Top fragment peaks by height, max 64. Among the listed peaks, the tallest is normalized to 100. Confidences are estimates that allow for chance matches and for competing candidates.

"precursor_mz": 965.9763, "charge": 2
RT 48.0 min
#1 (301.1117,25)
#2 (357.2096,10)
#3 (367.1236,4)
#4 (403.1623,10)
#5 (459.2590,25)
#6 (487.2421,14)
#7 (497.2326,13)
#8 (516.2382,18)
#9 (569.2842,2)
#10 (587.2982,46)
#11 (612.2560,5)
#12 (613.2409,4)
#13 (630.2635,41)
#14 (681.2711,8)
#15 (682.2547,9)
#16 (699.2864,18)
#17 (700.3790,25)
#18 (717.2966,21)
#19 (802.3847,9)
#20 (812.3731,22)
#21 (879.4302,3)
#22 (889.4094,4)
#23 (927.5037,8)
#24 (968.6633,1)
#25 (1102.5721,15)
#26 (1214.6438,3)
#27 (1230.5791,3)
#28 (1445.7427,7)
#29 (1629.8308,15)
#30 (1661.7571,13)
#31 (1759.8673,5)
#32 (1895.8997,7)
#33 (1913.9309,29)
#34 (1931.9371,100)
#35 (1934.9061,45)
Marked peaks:
b3 301.1117
y3 357.2096
b5-H2O 497.2326
y5-H2O 569.2842
y5 587.2982
b6-H2O 612.2560
b6-NH3 613.2409
b6 630.2635
b7-H2O 699.2864
y6 700.3790
b7 717.2966
b8-H2O 812.3731
y8 927.5037
y11 1214.6438
y16 1759.8673
Interpretation: NGETLDSISSNLLETN(-nh3)LK (toss-up)
Observed mass: 1929.938 Da

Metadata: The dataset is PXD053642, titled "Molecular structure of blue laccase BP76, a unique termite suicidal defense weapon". The material is from Neocapritermes taracua. Purified BP76 reduced with TCEP, alkylated with chloroacetamide, digested with LysC then trypsin; nanoLC on C18 (5–35% ACN, 35 min) coupled to timsTOF SCP, positive-mode DDA PASEF. Conditions of this sample: material: purified blue laccase BP76 protein; extract: LysC and trypsin digest. Enzyme: trypsin. Instrument for these spectra: timsTOF SCP.